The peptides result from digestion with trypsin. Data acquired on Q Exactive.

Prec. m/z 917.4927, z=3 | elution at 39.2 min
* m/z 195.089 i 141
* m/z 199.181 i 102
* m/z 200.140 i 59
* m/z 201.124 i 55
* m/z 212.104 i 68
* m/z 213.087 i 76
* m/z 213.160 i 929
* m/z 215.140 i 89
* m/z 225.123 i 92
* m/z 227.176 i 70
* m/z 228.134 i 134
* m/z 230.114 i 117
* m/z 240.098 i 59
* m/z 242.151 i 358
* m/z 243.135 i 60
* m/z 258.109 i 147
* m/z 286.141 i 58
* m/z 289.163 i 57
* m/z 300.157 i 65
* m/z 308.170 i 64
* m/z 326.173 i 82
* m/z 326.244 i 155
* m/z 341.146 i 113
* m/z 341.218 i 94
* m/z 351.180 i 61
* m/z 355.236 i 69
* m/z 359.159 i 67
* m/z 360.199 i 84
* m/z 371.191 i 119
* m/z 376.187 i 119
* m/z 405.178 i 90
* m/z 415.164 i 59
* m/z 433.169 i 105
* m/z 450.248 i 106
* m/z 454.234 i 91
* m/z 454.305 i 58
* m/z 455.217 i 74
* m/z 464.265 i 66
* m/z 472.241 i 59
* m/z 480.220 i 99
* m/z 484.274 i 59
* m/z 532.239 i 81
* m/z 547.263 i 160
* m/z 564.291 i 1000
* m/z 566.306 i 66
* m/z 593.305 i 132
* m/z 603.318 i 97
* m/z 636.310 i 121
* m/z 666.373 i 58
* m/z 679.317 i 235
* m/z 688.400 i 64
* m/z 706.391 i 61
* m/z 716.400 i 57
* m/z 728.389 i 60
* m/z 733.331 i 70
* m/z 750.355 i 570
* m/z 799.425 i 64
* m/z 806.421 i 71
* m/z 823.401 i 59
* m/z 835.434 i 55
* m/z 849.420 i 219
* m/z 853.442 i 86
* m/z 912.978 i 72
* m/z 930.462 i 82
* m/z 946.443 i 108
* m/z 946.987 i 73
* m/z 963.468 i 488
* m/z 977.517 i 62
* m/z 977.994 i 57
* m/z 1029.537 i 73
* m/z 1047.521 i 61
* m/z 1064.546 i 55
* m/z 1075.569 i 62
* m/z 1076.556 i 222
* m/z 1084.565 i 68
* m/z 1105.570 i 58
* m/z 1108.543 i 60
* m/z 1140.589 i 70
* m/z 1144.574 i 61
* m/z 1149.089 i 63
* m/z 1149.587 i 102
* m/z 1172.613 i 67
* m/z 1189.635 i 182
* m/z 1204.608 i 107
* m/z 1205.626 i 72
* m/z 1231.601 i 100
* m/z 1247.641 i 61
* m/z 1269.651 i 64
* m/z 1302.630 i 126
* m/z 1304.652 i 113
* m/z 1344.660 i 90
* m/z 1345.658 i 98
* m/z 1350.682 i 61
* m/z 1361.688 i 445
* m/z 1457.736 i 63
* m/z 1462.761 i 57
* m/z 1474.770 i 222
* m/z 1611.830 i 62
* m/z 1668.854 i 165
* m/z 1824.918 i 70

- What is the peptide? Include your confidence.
  VILQETLEGVGHLGDLINVADGFARN
Probability correct: 99%
Other candidates: none close

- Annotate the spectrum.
  289.163 y_2, 360.199 y_3, 564.291 y_5, 679.317 y_6, 750.355 y_7, 849.420 y_8, 963.468 y_9, 1076.556 y_10, 1189.635 y_11, 1304.652 y_12, 1361.688 y_13, 1474.770 y_14, 1611.830 y_15, 806.421 y_15++, 1668.854 y_16, 1824.918 y_18, 912.978 y_18++, 1084.565 y_21++, 1149.089 y_22++, 1269.651 y_24++, 213.160 b_2, 326.244 b_3, 454.305 b_4, 547.263 y_5-NH3, 733.331 y_7-NH3, 946.443 y_9-NH3, 1172.613 y_11-NH3, 1344.660 y_13-NH3, 1457.736 y_14-NH3, 1075.569 y_21-H2O++, 1140.589 y_22-NH3++, 1204.608 y_23-NH3++, 666.373 b_6-H2O, 195.089 int. GH, 199.181 int. IL-CO, 200.140 int. IN-CO, 215.140 int. TL, 225.123 int. LE-H2O, 227.176 int. IL, 228.134 int. IN, 230.114 int. QE-CO, 240.098 int. QE-H2O, 242.151 int. LQ, 243.135 int. LE, 258.109 int. QE, 286.141 int. EGV, 300.157 int. LEG, 308.170 int. GHL, 341.146 int. QET-H2O, 341.218 int. LIN, 351.180 int. GVGH, 355.236 int. ILQ, 359.159 int. QET, 371.191 int. LQE, 472.241 int. LQET, 1149.587 y_22++ 13C, 1345.658 y_13-NH3 13C

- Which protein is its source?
  Large ribosomal subunit protein bL9 (rplI, A0A0K2G6G8), residues 3 to 28.